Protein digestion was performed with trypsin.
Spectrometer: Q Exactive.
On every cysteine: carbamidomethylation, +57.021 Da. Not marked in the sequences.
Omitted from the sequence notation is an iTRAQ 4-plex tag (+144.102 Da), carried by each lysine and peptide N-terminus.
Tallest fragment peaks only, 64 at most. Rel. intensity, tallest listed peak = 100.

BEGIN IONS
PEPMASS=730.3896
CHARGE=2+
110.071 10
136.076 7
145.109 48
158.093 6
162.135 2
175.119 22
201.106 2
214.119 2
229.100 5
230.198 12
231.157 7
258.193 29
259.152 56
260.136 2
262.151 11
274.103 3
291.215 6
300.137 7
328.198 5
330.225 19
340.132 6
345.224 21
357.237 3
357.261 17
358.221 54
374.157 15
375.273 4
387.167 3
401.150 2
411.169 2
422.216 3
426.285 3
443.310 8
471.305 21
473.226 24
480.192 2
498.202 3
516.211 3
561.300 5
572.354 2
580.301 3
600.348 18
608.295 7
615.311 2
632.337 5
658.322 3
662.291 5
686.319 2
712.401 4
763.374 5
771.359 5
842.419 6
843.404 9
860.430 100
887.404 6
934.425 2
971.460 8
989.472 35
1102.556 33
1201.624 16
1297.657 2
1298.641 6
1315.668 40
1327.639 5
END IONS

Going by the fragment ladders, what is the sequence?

The uncharged mass of the precursor at m/z 730.3896 (2+) is 1458.765 Da.

In the y series, reading runs from the C-terminus and begins at water plus a proton (19.018):
y1 175.119: +156.101 = R
y3 345.224: +170.105 = a gap (could be A + V, or G + L/I, in either order)
y5 561.300: +216.076 = a gap (could be D + T, or E + S, in either order)
y6 632.337: +71.037 = A
y7 763.374: +131.037 = M
y8 860.430: +97.056 = P
y9 989.472: +129.042 = E
y10 1102.556: +113.084 = L/I
y11 1201.624: +99.068 = V
The gap from the last y ion to the whole peptide (MH+) is 258.15, which corresponds to N with the terminal +144.10

From a start of one proton (1.007), the b ions read from the N-terminal end:
b1 259.152: +258.145 = N with the terminal +144.10
b2 358.221: +99.069 = V
b3 471.305: +113.084 = L/I
b4 600.348: +129.043 = E

Result: NVLEPMA<gap 216.076><gap 170.105>R, incomplete where a mass is shown. L = Leu or Ile.

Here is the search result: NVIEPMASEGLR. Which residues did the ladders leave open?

- SE: calculated 216.075, observed 216.076
- GL: calculated 170.106, observed 170.105
Calculated mass 1458.762 Da; observed 1458.765 Da.

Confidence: confident, 99%
Peak identities: 145.109 (cleaved tag); 158.093 (y1-NH3); 175.119 (y1); 201.106 (internal-PM-CO); 229.100 (internal-PM); 231.157 (a1); 259.152 (b1); 274.103 (internal-SEG); 300.137 (internal-PMA); 328.198 (y3-NH3); 330.225 (a2); 345.224 (y3); 358.221 (b2); 387.167 (internal-PMAS); 443.310 (a3); 471.305 (b3); 516.211 (internal-PMASE); 561.300 (y5); 572.354 (a4); 600.348 (b4); 615.311 (y6-NH3); 632.337 (y6); 763.374 (y7); 842.419 (y8-H2O); 843.404 (y8-NH3); 860.430 (y8); 971.460 (y9-H2O); 989.472 (y9); 1102.556 (y10); 1201.624 (y11)